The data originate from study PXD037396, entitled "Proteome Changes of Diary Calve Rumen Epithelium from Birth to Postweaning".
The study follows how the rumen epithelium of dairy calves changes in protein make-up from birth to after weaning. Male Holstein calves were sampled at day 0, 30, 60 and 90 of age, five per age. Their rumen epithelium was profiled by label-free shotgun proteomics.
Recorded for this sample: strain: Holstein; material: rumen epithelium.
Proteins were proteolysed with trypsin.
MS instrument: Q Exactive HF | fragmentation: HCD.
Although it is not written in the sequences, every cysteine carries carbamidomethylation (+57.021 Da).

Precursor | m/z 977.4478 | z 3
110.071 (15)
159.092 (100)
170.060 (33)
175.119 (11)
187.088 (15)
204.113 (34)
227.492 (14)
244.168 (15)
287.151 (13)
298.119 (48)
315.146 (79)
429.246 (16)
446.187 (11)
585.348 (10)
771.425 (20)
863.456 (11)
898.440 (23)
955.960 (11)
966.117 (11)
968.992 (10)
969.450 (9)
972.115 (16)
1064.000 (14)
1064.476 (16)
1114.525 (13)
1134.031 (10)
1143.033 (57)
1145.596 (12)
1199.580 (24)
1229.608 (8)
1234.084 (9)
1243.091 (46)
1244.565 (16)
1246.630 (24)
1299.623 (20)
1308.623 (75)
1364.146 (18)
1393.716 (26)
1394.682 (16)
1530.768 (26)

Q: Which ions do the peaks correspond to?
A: 110.07 imm. H, 159.09 imm. W, 287.15 a(2), 298.12 b(2)-NH3, 315.15 b(2), 429.25 y(4), 446.19 b(3), 585.35 y(5), 771.43 y(6), 898.44 y(14)++, 955.96 y(15)++, 1064.00 y(17)++, 1114.53 y(18)++, 1134.03 y(19)-H2O++, 1143.03 y(19)++, 1145.60 y(9), 1199.58 y(20)++, 1229.61 y(10)-NH3, 1234.08 y(21)-H2O++, 1243.09 y(21)++, 1246.63 y(10), 1299.62 y(22)-H2O++, 1308.62 y(22)++, 1364.15 y(23)-NH3++, 1393.72 y(11), 1530.77 y(12)

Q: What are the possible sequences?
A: WQMSLGTSEDHQHFTCTIWRPQGK [0.90]

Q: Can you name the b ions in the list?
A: b2 and b3.